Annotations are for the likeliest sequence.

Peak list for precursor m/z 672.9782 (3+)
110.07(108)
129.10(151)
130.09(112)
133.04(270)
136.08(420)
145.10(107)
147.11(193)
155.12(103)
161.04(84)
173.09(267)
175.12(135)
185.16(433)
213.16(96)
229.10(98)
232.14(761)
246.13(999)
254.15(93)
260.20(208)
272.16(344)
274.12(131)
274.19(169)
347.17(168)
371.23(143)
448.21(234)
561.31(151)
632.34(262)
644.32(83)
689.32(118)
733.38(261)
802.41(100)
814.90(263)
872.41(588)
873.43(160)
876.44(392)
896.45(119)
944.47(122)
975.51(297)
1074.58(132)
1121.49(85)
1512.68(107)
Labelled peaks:
y1 +R: 175.12
y2 +G: 232.14
y3 +N[Deamidated]: 347.17
y4 +T: 448.21
y6 +AL: 632.34
y7 +T: 733.38
y8 +Y: 896.45
y14^2: 814.90
y15^2 +D: 872.41
b2 +C[Carbamidomethyl]I: 274.12
b5 +DVR: 644.32
b9: 1121.49
y13-17: 1512.68
a1: 133.04
a2: 246.13
TA-28 internal: 145.10
TA internal: 173.09
immonium Y: 136.08
Possible sequences:
1. C[Carbamidomethyl]IDVRPGYC[Carbamidomethyl]YTALTN[Deamidated]GR 99%
Elemental formula: C85H133N25O28S2
Calculated monoisotopic mass: 2015.9193 Da
Backbone bonds with an ion: 10 of 16

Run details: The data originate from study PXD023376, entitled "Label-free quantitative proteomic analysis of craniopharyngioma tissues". The sample originates from Homo sapiens. Sample details: material: tumor tissue; clinical group: papillary craniopharyngioma. Digestion protease: trypsin. Acquisition details: instrument Q Exactive Plus, fragmentation HCD.